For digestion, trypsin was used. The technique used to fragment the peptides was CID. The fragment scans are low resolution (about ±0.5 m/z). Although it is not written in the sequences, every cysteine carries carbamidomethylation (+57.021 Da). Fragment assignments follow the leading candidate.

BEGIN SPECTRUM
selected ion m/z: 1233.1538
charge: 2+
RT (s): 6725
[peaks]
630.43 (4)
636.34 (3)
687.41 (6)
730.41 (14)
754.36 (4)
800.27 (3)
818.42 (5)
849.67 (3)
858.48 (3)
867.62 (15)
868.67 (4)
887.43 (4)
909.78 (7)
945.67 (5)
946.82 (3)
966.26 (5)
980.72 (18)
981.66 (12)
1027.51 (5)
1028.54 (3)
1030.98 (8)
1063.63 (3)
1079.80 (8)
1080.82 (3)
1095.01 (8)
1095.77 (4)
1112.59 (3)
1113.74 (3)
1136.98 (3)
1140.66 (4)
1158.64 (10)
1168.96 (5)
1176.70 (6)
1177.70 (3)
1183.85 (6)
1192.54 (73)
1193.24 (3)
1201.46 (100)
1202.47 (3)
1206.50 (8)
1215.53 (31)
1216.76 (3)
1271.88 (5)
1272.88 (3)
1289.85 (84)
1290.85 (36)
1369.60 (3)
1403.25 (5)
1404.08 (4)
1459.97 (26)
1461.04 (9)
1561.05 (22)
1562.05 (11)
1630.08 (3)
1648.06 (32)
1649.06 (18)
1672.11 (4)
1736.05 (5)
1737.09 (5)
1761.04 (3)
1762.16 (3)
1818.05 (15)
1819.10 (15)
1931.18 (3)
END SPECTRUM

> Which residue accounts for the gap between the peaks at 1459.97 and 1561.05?
The observed gap, 101.08, agrees with the residue mass of threonine (T), 101.05.

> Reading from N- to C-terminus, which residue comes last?
K (lysine).

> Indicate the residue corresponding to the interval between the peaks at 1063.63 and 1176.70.
The difference is 113.07, which corresponds to leucine or isoleucine (L/I), residue mass 113.08.

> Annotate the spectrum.
y9 (867.62); y10 +L (980.72); y11 +V (1079.80); y13 +PL (1289.85); y15 +GL (1459.97); y16 +T (1561.05); y17 +S (1648.06); y19 +GL (1818.05); y19^2+ (909.78); y20 +I (1931.18); y20^2+ (966.26); y22^2+ +EE (1095.01); y23^2+ +M(+15.99) (1168.96); b7 (818.42); b10 +STG (1063.63); b11 +L (1176.70); b16 (1736.05); y13-H2O (1271.88); y17-H2O (1630.08); b5-H2O (630.43); b6-H2O (687.41); b8-H2O (887.43); b11-H2O (1158.64); y8 or y15^2+ (730.41); y9 M+1 (868.67); y10 M+1 (981.66); y11 M+1 (1080.82); b11 M+1 (1177.70); y13 M+1 (1290.85); y15 M+1 (1461.04); y16 M+1 (1562.05); y17 M+1 (1649.06); b16 M+1 (1737.09); y19 M+1 (1819.10)

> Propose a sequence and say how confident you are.
1) EM(+15.99)EEIGLSTGLPLVLHGGTGIPTK | 99%

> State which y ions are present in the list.
y9, y10, y11, y13, y15, y16, y17, y19, y20, y22 and y23.

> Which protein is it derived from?
Fructose-bisphosphate aldolase (fba, P67477), residues 194 to 217.

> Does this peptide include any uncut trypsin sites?
Missed cleavages: none.

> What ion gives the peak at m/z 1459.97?
It is y15 at m/z 1459.97: the last 15 residues (GLPLVLHGGTGIPTK), charge 1+.